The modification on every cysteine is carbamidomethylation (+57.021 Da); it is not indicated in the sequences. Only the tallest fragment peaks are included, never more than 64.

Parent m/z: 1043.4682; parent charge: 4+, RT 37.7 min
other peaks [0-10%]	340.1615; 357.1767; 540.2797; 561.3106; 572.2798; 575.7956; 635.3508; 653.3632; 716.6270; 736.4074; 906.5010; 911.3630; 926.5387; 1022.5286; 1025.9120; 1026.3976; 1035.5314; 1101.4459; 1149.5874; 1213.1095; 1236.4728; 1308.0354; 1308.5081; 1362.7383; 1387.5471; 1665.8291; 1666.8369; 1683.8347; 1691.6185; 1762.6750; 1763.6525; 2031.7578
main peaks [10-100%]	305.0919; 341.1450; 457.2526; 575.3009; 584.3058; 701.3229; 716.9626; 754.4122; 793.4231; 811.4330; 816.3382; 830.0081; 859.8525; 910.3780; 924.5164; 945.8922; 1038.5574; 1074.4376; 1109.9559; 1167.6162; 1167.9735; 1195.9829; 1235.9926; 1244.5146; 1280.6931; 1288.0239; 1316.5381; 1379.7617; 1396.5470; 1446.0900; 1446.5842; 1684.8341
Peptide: THTLSLTGINELVCGSPGDAPCATSPCGGAGCRDEDGQPR
Chance of being right: 99%
Modifications: only the fixed ones
Calculated monoisotopic mass: 4169.8259 Da
Mass error: +4.3 ppm
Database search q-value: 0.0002
Peak assignments:
305.0919 → internal-CGS
340.1615 → b3
341.1450 → internal-PGDA
357.1767 → internal-INE
457.2526 → y4
540.2797 → b5
572.2798 → y5
575.3009 → b11-18(2+)
575.7956 → b11-17(2+)
584.3058 → b11(2+)
635.3508 → b6-18
653.3632 → b6
701.3229 → y6
716.6270 → y20(3+)
716.9626 → y20(3+)+i
736.4074 → b7-18
754.4122 → b7
793.4231 → b8-18
811.4330 → b8
830.0081 → y24(3+)
859.8525 → y16(2+)
906.5010 → b9-18
910.3780 → y17(2+)
924.5164 → b9
945.8922 → y18(2+)
1025.9120 → y19(2+)
1038.5574 → b10
1074.4376 → y20(2+)
1101.4459 → y21-17(2+)
1109.9559 → y21(2+)
1149.5874 → b11-18
1195.9829 → y23(2+)
1235.9926 → y24-17(2+)
1244.5146 → y24(2+)
1280.6931 → b12
1288.0239 → y25(2+)
1316.5381 → y26(2+)
1362.7383 → b13-17
1379.7617 → b13
1387.5471 → y27-18(2+)
1396.5470 → y27(2+)
1446.0900 → y28(2+)
1446.5842 → y28(2+)+i
1665.8291 → b16-18
1666.8369 → b16-18+i
1683.8347 → b16
1684.8341 → b16+i

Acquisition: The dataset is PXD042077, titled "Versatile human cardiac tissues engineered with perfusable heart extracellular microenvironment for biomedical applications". Derived from Sus scrofa domesticus. Decellularized porcine heart extracellular matrix (HEM) hydrogel, used as a scaffold for engineered human cardiac tissues, was profiled by bottom-up proteomics. The design tests reproducibility across production batches from one donor (A#1–A#3) and across different donor hearts (A, B, C). The sample: material: decellularized heart extracellular matrix hydrogel. Proteins were proteolysed with trypsin. Data were collected with HCD fragmentation on Q Exactive HF.